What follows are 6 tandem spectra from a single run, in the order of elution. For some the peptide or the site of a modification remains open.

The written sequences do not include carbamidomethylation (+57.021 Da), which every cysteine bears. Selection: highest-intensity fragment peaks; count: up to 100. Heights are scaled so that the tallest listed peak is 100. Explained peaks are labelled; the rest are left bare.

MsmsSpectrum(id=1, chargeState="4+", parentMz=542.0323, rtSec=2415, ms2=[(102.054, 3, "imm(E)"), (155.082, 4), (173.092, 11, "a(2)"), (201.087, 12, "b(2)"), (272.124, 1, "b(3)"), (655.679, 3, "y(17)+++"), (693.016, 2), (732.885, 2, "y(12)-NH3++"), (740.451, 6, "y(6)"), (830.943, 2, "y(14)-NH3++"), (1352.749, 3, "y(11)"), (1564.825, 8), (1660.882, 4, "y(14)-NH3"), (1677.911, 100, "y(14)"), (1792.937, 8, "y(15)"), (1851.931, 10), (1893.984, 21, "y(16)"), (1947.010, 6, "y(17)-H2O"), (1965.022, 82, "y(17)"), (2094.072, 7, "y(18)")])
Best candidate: AEATDPVEQRAQEAPRRQL (high)
Formula: C89H149N31O32
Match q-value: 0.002
Residues whose order the peaks leave open: P6-E8, Q9-E13, A14-L19

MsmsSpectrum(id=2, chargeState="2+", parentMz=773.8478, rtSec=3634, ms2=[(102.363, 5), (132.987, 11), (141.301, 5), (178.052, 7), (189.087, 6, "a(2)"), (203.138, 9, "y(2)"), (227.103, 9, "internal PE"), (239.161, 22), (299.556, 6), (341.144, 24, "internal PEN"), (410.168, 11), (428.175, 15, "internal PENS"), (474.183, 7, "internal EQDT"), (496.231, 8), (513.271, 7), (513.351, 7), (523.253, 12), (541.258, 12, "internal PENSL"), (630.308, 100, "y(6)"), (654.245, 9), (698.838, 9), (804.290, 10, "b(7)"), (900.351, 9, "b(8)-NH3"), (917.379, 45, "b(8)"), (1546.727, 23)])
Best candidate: SEQDTENIPENSLA (low)

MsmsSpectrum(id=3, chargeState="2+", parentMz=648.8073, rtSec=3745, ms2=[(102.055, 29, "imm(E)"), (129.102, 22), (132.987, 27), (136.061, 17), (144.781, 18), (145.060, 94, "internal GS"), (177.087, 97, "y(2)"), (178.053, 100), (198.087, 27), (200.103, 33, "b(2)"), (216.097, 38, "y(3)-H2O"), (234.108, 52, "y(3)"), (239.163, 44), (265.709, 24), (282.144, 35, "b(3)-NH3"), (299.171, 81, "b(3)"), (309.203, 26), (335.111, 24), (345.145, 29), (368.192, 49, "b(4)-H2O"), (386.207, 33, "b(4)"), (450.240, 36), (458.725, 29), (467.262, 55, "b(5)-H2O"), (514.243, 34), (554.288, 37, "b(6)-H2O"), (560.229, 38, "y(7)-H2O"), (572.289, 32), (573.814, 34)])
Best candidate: QAVSVSFGGTEGSA (high)
Formula: C54H85N15O22
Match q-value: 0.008
Residues whose order the peaks leave open: Q1-A2, V5-E11, S13-A14

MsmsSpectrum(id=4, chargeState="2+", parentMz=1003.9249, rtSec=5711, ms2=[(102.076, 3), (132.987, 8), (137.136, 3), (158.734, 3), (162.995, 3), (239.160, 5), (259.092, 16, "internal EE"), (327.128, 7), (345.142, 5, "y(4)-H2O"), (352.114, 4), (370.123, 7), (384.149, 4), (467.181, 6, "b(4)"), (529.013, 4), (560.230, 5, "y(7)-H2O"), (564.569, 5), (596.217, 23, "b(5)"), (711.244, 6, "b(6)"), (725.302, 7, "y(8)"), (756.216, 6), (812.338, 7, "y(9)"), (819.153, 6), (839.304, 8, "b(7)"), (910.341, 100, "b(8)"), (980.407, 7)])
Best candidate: [-17.0265]-QPEEEDQAVSVSFGGTEGSA (high)
Formula: C83H123N21O37
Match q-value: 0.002
Residues whose order the peaks leave open: Q1-E4, V9-V11, F13-A20

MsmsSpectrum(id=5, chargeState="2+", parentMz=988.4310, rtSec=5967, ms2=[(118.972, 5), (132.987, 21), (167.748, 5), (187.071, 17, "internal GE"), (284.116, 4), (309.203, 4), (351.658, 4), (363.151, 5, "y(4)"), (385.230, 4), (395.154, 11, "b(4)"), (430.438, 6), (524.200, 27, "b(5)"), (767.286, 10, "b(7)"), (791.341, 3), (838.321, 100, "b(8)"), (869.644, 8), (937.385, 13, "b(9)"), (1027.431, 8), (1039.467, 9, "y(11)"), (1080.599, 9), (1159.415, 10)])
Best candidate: [-17.0265]-QPGEEDQAVSISFGGQEGSA (high)
Formula: C82H122N22O35
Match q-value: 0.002
Residues whose order the peaks leave open: Q1-E4, D6-Q7, S10-Q16, E17-A20

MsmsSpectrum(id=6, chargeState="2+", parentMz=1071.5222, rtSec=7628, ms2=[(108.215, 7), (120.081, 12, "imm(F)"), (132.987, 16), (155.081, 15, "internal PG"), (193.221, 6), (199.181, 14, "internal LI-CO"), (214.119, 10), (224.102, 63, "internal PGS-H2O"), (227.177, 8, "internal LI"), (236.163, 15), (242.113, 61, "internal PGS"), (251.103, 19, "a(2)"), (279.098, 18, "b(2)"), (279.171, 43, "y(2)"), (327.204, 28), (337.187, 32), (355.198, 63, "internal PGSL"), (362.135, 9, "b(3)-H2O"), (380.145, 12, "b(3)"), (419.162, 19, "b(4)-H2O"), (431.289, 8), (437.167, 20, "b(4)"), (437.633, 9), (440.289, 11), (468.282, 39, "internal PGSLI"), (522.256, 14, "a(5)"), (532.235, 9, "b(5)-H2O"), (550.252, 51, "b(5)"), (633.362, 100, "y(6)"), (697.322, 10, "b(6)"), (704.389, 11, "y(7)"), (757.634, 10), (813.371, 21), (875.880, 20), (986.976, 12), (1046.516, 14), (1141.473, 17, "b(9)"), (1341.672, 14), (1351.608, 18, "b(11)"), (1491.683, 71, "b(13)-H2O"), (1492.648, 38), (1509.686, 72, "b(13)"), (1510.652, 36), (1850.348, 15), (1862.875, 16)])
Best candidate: DYTGLFFCHPLSAPGSLIF (very high)
Formula: C102H144N22O27S
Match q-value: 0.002
Residues whose order the peaks leave open: D1-Y2, F7-H9, P10-L11, P14-L17, I18-F19

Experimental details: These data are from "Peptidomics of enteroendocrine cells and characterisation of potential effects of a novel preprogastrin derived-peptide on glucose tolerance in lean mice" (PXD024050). The sample was taken from Mus musculus. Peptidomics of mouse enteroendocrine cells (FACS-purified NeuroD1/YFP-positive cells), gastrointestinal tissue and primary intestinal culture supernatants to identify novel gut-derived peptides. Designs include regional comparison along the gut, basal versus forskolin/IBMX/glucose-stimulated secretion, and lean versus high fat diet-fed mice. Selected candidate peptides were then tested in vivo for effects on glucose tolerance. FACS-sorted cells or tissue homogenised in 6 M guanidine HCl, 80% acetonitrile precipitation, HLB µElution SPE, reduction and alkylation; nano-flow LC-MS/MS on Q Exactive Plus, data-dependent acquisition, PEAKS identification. The spectra come from peptides that were not subjected to protease digestion.